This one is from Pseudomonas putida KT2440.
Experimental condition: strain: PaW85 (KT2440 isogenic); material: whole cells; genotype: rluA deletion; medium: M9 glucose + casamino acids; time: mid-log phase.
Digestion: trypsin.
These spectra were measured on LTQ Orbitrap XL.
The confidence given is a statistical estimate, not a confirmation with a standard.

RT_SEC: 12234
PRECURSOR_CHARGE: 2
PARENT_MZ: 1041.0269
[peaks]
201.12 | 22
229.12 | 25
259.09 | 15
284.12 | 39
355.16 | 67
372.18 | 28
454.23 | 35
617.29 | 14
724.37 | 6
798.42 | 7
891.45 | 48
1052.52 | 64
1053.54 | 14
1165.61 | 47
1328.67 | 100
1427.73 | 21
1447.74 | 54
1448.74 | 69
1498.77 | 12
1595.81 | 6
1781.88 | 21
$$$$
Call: DLAPGEAVYITEEGQLFTK
How sure: 0.90
PTMs: none; Chemical formula: C94H145N21O32; Precursor error: +1.3 ppm; Explained intensity: 74%
Fragment annotation: 201.12 (a2) | 229.12 (b2) | 259.09 (int EE) | 284.12 (int PGE) | 355.16 (int APGE) | 454.23 (b5) | 617.29 (int PGEAVY) | 891.45 (y16^2) | 1052.52 (y9) | 1165.61 (y10) | 1328.67 (y11) | 1427.73 (y12) | 1498.77 (y13) | 1781.88 (y16)